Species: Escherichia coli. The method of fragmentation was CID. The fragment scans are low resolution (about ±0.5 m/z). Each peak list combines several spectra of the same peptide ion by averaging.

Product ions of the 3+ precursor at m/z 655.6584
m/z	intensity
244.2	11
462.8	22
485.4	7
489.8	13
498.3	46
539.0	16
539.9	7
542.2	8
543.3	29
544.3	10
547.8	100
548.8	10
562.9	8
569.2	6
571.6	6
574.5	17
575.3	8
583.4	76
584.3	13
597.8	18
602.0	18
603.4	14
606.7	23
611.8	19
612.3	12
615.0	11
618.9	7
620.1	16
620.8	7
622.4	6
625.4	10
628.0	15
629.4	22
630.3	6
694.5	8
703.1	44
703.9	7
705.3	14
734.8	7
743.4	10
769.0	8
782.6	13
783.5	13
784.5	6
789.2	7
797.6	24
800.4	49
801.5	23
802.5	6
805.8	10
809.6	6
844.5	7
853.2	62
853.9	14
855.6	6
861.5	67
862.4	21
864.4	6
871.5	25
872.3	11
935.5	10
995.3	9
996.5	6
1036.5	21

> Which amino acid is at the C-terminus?
K (lysine).

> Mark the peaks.
244.2 -> y2 +PK, 543.3 -> y5 +NGQ, 743.4 -> y7 +TV, 800.4 -> y8 +G, 871.5 -> y9 +A, 620.8 -> y13^2, 853.2 -> b8, 462.8 -> b9^2 +A, 995.3 -> b10 +A, 498.3 -> b10^2, 547.8 -> b11^2 +V, 583.4 -> b12^2 +A, 769.0 -> b16^2, 797.6 -> b17^2 +G, 861.5 -> b18^2 +Q, 625.4 -> y6-17, 703.1 -> b15-18^2, 611.8 -> b13^2 or y13-18^2, 544.3 -> y5 13C, 801.5 -> y8 13C

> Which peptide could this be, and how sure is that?
HAQM[Oxidation]SGPQAAVAGTVNGQPK (near certain, 99%)

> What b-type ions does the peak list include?
b8, b9, b10, b11, b12, b16, b17 and b18.

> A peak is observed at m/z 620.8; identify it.
m/z 620.8 is assigned as y13^2, that is, the last 13 residues (QAAVAGTVNGQPK), charge 2+.